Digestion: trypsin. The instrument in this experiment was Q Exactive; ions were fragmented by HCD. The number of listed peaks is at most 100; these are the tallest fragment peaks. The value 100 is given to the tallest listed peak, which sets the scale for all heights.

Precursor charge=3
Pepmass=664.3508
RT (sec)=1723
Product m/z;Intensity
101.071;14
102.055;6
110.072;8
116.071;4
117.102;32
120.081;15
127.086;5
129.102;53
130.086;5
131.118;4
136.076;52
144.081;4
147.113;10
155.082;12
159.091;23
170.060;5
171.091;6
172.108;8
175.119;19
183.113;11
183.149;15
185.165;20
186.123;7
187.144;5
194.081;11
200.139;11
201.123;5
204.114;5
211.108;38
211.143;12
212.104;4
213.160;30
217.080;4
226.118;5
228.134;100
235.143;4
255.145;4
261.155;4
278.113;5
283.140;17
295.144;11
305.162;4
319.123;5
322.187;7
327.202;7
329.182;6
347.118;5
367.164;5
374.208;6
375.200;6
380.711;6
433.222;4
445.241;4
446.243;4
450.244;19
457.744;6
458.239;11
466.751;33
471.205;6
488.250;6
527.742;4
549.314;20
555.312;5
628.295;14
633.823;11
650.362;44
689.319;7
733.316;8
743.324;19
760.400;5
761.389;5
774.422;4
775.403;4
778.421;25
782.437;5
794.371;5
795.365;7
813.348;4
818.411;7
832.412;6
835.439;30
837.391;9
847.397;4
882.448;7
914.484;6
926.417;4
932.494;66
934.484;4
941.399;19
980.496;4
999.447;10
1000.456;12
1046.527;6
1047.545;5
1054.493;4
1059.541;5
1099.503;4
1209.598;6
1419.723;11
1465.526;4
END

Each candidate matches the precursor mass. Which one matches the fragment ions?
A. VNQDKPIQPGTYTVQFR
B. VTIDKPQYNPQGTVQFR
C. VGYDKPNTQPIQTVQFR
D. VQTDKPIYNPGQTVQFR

Answer: D
b and y ions matched in the spectrum: 8 for A, 13 for B, 7 for C and 18 for D.

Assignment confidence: 0.99
Assignments:
101.071,imm(Q)
120.081,imm(F)
127.086,int(PG-CO)
136.076,imm(Y)
155.082,int(PG)
175.119,y1
183.113,int(TV-H2O)
183.149,int(PI-CO)
200.139,a2
201.123,int(TV)
211.108,b2-NH3
211.143,int(PI)
212.104,int(NP)
217.080,int(TD)
228.134,b2
278.113,int(YN)
283.140,int(PGQ)
305.162,y2-NH3
322.187,y2
329.182,b3
374.208,int(PIY)
375.200,int(VQF)
380.711,y6-H2O^2
433.222,y3-NH3
450.244,y3
457.744,y8-H2O^2
458.239,y8-NH3^2
466.751,y8^2
488.250,int(PIYN)
549.314,y4
650.362,y5
761.389,y6-NH3
774.422,y13^2
778.421,y6
782.437,b7
818.411,y7-NH3
835.439,y7
882.448,y15^2
914.484,y8-H2O
932.494,y8
1046.527,y9
1059.541,b9
1209.598,y10
1419.723,y12